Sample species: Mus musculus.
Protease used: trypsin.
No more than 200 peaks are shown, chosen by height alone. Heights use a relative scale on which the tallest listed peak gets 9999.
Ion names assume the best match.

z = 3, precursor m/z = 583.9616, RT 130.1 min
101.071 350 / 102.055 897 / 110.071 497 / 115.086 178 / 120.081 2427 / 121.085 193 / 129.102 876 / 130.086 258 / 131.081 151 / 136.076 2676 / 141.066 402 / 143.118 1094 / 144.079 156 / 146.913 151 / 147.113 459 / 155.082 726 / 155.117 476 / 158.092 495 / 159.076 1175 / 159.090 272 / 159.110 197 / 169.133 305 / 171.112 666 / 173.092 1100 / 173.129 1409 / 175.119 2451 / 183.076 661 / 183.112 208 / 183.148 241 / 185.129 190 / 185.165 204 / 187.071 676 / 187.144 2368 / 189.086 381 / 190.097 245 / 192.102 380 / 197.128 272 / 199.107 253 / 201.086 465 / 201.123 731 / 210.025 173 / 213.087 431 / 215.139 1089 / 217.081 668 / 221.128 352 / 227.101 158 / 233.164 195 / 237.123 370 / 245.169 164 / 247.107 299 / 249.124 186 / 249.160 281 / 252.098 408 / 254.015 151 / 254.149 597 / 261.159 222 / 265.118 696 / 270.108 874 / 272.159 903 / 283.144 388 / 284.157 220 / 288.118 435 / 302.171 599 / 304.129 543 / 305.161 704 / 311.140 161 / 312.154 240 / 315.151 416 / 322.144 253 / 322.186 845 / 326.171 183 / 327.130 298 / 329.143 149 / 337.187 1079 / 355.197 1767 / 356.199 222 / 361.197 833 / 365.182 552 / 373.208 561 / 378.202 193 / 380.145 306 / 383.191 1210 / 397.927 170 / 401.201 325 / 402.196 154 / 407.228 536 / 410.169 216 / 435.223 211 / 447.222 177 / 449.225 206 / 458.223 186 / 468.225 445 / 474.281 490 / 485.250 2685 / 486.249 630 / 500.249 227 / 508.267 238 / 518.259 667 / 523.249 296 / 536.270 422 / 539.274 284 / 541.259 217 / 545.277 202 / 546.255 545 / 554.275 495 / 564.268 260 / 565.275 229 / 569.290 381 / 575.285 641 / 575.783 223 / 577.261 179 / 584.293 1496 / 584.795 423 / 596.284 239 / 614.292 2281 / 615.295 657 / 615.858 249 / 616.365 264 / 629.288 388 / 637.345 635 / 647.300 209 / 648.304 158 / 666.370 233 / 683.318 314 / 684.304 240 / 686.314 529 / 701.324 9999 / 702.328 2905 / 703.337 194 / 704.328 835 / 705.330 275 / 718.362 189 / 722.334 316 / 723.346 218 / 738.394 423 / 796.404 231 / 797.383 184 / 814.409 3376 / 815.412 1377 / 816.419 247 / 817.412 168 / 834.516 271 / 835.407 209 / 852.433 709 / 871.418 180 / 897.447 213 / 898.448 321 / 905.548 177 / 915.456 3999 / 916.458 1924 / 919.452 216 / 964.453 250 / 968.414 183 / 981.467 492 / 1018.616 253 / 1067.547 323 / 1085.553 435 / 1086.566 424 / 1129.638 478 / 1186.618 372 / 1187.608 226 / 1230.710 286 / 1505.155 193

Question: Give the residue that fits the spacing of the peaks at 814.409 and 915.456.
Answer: Taking the difference yields 101.047, in agreement with threonine (T), residue mass 101.048.

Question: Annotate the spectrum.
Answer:
175.119,y1
322.186,y2
485.250,y3
614.292,y4
701.324,y5
814.409,y6
915.456,y7
1085.553,y9
1186.618,y10
201.086,b2
288.118,b3
401.201,b4
564.268,b5
722.334,b7
158.092,y1-NH3
305.161,y2-NH3
468.225,y3-NH3
596.284,y4-H2O
683.318,y5-H2O
684.304,y5-NH3
796.404,y6-H2O
797.383,y6-NH3
897.447,y7-H2O
449.225,y7-H2O++
1067.547,y9-H2O
183.076,b2-H2O
270.108,b3-H2O
383.191,b4-H2O
546.255,b5-H2O
647.300,b6-H2O
704.328,b7-H2O
817.412,b8-H2O
102.055,a1
173.092,a2
373.208,a4
536.270,a5
131.081,int. AS-CO
141.066,int. AS-H2O
143.118,int. GI-CO
159.076,int. AS
171.112,int. GI
173.129,int. SI-CO
183.112,int. SI-H2O
187.144,int. IT-CO
189.086,int. SE-CO
197.128,int. IT-H2O
201.123,int. SI
215.139,int. IT
217.081,int. SE
237.123,int. YT-CO
247.107,int. YT-H2O
254.149,int. ASI-H2O
265.118,int. YT
272.159,int. ASI
283.144,int. YF-CO
284.157,int. TLS-H2O
302.171,int. TLS
311.140,int. YF
378.202,int. IYT
380.145,int. SEY
435.223,int. ASIY
120.081,immonium F
136.076,immonium Y
121.085,immonium F isotope
486.249,y3 isotope
615.295,y4 isotope
648.304,b6-H2O isotope
702.328,y5 isotope
703.337,y5 2nd isotope
705.330,b7-H2O isotope
815.412,y6 isotope
816.419,y6 2nd isotope
916.458,y7 isotope
1086.566,y9 isotope

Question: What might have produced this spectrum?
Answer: {"EASIYTGITLSEYFR": 0.99}

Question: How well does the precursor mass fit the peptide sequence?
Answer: Computed m/z 583.9613, giving +0.5 ppm error.

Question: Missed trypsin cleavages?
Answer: None.

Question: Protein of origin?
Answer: V-type proton ATPase catalytic subunit A (Atp6v1a, P50516), residues 324 to 338.